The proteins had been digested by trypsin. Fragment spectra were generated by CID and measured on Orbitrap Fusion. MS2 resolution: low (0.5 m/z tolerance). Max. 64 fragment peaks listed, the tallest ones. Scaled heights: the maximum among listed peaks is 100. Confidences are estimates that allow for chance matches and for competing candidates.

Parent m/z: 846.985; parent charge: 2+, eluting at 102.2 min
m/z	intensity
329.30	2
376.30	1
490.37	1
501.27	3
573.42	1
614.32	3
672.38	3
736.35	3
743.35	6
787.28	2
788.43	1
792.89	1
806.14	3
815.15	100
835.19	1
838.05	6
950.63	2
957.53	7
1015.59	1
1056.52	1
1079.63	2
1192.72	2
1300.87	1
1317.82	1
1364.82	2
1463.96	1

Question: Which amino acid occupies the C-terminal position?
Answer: K, lysine.

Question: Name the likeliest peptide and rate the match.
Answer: [+229.1629]-VTALEVDVM[+15.9949]NK[+229.1629] (almost certain)

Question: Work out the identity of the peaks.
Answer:
329.30: b1
376.30: y1
490.37: y2
501.27: b3
614.32: b4
736.35: y4
743.35: b5
838.05: precursor-H2O^2+
957.53: b7
1079.63: y7
1364.82: y10

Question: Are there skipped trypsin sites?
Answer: The peptide contains none.

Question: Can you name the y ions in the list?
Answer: y1, y2, y4, y7 and y10.

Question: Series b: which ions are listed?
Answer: b1, b3, b4, b5 and b7.